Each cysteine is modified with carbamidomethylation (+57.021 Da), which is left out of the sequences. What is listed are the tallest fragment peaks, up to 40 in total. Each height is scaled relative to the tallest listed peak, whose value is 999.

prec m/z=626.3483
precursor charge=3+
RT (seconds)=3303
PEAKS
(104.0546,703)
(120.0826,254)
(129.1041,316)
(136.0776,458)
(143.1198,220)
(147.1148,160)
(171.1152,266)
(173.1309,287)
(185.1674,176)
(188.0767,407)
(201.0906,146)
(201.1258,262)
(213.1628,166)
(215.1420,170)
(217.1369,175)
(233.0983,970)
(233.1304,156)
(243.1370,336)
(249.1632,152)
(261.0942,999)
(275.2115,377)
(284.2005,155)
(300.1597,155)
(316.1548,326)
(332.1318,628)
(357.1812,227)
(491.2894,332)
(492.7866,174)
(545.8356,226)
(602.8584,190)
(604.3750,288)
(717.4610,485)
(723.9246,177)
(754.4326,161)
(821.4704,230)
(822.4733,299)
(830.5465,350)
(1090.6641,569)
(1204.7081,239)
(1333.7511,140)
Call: MEAVLENPYILITDKK, 99%
Modifications: none; Formula: C85H141N19O26S; Monoisotopic mass: 1876.0016 Da; Precursor error: +11.4 ppm; Share of listed intensity explained: 77%; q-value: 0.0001; Neutral mass: 1876.023 Da; Order not fixed by the main ion series: M1-E2, P8-Y9, T13-D14
Fragment annotation: [(261.09, "b2"), (233.10, "a2"), (104.05, "immonium M"), (332.13, "b3"), (1090.66, "y9"), (717.46, "y6"), (136.08, "immonium Y"), (275.21, "y2"), (830.55, "y7"), (243.14, "internal-LE"), (491.29, "y4"), (129.10, "y1-H2O"), (604.38, "y5"), (171.12, "internal-AV"), (1204.71, "y10"), (357.18, "internal-LEN"), (545.84, "y9²⁺"), (143.12, "internal-AV-CO"), (602.86, "y10²⁺"), (723.92, "y12²⁺"), (185.17, "internal-VL-CO"), (215.14, "internal-IT"), (213.16, "internal-VL"), (147.11, "y1"), (284.20, "internal-AVL"), (300.16, "internal-EAV"), (201.09, "internal-EA"), (1333.75, "y11")]

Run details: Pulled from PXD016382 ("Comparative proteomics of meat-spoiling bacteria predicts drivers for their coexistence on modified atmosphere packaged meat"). Experimental condition: material: bacterial cells; medium: meat simulation medium; time: exponential growth phase. Proteins were digested with trypsin. Which instrument and fragmentation? Q Exactive HF-X and HCD.